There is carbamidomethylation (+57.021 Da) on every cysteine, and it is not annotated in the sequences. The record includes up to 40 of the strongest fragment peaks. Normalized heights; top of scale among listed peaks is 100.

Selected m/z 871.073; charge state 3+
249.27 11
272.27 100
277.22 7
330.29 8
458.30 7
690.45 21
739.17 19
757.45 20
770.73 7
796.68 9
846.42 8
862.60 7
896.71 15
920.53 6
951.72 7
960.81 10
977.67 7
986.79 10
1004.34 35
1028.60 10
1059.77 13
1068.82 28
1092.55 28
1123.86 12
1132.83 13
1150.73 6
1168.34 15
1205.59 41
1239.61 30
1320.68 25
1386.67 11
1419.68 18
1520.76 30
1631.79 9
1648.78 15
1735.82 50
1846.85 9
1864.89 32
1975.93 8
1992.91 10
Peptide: EFAQESQTVDGYLDAWIDRDPR (almost certain, 99%)
Formula: C114H167N31O40; Calculated monoisotopic mass: 2610.1987 Da; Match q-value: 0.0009; Residues the ladder does not order: E1-F2, T8-V9, Y12-D14, A15-I17, D18-D20, P21-R22
Fragment assignments:
y2: 272.27
y8: 1028.60
y11: 1419.68
y12^2+: 739.17
y13^2+: 796.68
y15^2+: 896.71
y16^2+: 960.81
y17^2+: 1004.34
y18^2+: 1068.82
y19^2+: 1132.83
y20^2+: 1168.34
b2: 277.22
b17^2+: 977.67
y10-17: 1239.61
y16-18^2+: 951.72
y18-18^2+: 1059.77
y19-18^2+: 1123.86
b4-18: 458.30
a2: 249.27

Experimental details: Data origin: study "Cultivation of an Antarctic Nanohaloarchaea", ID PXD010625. Protease used: trypsin. These spectra were measured on Orbitrap Fusion Lumos. Fragment masses are of low resolution, good to about 0.5 m/z.